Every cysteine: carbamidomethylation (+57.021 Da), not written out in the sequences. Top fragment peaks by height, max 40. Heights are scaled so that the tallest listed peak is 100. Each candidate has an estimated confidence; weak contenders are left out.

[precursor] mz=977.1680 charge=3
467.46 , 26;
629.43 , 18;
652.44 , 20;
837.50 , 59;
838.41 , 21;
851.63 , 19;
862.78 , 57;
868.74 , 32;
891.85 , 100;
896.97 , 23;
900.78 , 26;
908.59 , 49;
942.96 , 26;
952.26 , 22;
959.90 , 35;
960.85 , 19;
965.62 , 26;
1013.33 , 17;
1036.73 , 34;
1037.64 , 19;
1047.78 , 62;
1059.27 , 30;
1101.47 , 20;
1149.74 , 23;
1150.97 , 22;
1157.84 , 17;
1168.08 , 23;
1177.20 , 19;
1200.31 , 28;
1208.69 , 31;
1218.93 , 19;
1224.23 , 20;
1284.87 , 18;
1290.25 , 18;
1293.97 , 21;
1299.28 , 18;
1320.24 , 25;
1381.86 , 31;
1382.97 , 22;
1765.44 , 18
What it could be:
1) ETGLNPSEIDEVIIGNVLQAGQGQNPAR[+10.0083] [strong, 90%]
Elemental formula: C117[13C]6H203N33[15N]4O45
Explained intensity: 24%
Backbone bonds with an ion: 7 of 27
Taxon: Staphylococcus aureus
Measured neutral mass: 2928.482 Da
Labelled peaks: 467.46 [y4], 652.44 [y6 +GQ], 837.50 [y8 +GQ], 908.59 [y9 +A], 1036.73 [y10 +Q], 1149.74 [y11 +L], 1168.08 [b23^2], 838.41 [y8 isotope], 1037.64 [y10 isotope]

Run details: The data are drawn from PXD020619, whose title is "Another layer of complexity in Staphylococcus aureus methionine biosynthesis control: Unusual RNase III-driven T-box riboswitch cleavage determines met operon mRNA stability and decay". Sample source (organism): Staphylococcus aureus subsp. aureus str. Newman. Recorded for this sample: strain: Newman; material: cells; medium: chemically defined medium without methionine; treatment: methionine addition after methionine deprivation; dose: 10 mM methionine. The peptides result from digestion with trypsin. MS2 resolution: low (0.5 m/z tolerance).